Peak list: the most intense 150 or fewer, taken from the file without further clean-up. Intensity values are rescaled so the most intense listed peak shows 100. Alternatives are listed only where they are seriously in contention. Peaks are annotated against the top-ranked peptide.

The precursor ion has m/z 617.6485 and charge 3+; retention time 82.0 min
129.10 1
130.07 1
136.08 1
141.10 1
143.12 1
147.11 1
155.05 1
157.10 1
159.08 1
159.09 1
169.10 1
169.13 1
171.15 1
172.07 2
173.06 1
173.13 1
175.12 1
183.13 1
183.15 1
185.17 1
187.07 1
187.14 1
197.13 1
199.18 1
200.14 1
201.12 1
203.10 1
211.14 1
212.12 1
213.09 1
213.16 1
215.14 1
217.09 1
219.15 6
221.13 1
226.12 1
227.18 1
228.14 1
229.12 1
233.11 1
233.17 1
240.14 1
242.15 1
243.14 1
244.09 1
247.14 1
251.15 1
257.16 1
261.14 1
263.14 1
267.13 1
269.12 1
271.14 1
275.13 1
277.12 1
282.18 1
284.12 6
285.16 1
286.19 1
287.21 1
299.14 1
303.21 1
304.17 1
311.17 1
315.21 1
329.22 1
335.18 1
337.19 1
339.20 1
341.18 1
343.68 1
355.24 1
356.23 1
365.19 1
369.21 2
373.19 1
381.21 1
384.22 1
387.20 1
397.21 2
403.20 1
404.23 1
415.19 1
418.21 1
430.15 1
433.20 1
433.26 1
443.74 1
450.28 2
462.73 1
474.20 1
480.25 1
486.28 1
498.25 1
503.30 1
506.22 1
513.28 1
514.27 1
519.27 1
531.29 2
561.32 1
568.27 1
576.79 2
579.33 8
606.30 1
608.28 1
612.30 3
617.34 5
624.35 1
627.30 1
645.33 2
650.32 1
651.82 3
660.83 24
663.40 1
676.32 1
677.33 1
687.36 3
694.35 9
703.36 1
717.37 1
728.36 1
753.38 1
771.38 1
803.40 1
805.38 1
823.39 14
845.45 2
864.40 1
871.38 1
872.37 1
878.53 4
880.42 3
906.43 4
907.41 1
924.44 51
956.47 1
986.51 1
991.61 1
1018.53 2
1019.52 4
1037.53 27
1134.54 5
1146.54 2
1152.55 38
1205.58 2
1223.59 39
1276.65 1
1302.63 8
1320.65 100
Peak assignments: 1320.65 [y11]; 924.44 [y7]; 1223.59 [y10]; 1152.55 [y9]; 1037.53 [y8]; 660.83 [y11 2+]; 823.39 [y6]; 694.35 [y5]; 1302.63 [y11-H2O]; 579.33 [y4]; 219.15 [a2]; 284.12 [internal-PAD]; 1134.54 [y9-H2O]; 1019.52 [y8-H2O]; 906.43 [y7-H2O]; 612.30 [y10 2+]; 651.82 [y11-H2O 2+]; 576.79 [y9 2+]; 450.28 [y3]; 397.21 [internal-LPAD]; 531.29 [b5]; 172.07 [internal-GN]; 1205.58 [y10-H2O]; 717.37 [y12 2+]; 175.12 [y1]; 247.14 [b2]; 907.41 [y7-NH3]; 271.14 [internal-VGN]; 129.10 [internal-VG-CO]; 285.16 [internal-GNL]; 462.73 [y7 2+]; 677.33 [y5-NH3]; 805.38 [y6-H2O]; 141.10 [internal-PA-CO]; 201.12 [internal-DI-CO]; 503.30 [a5]; 215.14 [internal-IT]; 568.27 [y9-NH3 2+]; 304.17 [b3]; 513.28 [b5-H2O]; 169.10 [internal-PA]; 200.14 [internal-NL-CO]; 627.30 [internal-PADITE]; 303.21 [y2]; 561.32 [y4-H2O]; 187.14 [internal-IT-CO]; 519.27 [y8 2+]; 418.21 [b4]; 514.27 [b5-NH3]; 384.22 [internal-VGNL]; 197.13 [internal-IT-H2O]; 228.14 [internal-NL]; 277.12 [internal-EF]; 433.26 [y3-NH3]; 403.20 [y6-H2O 2+]; 157.10 [internal-VG]; 229.12 [internal-DI]; 183.15 [internal-LP-CO]; 211.14 [internal-LP]; 286.19 [y2-NH3]; 282.18 [internal-LPA]
ID: FVGNLPADITEDEFKR - firm
Modified residues: none
Chemical formula: C83H127N21O27
Monoisotopic mass: 1849.9210 Da
Mass error: +1.4 ppm
Matched intensity: 87%
Taxon: Mus musculus

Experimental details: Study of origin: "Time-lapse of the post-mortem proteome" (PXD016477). Taxon: Mus musculus. The peptides come from proteins digested with trypsin. Instrument of acquisition: Q Exactive.